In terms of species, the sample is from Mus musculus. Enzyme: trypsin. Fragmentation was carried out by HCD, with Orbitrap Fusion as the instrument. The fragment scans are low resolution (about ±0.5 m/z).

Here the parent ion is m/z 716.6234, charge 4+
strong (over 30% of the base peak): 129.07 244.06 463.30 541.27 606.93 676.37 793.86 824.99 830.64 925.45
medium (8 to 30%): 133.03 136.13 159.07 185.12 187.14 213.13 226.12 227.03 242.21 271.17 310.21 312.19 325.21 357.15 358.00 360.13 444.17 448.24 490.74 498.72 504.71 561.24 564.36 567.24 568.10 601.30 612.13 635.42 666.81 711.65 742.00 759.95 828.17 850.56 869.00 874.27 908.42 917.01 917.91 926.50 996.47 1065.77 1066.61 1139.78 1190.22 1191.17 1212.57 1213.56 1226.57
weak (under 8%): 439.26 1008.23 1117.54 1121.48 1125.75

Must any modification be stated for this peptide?
No reportable modification.

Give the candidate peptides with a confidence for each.
1) DQLQTFSEEHPVLLTEAPLNPSKNR - 99%

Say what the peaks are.
601.30 -> y5 | 925.45 -> y8 +PLN | 463.30 -> y8^2 | 996.47 -> y9 +A | 498.72 -> y9^2 | 1125.75 -> y10 +E | 1226.57 -> y11 +T | 824.99 -> y15^2 | 1139.78 -> y20^2 | 1190.22 -> y21^2 +T | 793.86 -> y21^3 | 874.27 -> y23^3 +LQ | 917.01 -> y24^3 +Q | 244.06 -> b2 +DQ | 357.15 -> b3 +L | 271.17 -> y2-H2O | 908.42 -> y8-NH3 | 226.12 -> b2-H2O | 227.03 -> b2-NH3 | 926.50 -> y8+i

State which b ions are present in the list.
b2 and b3.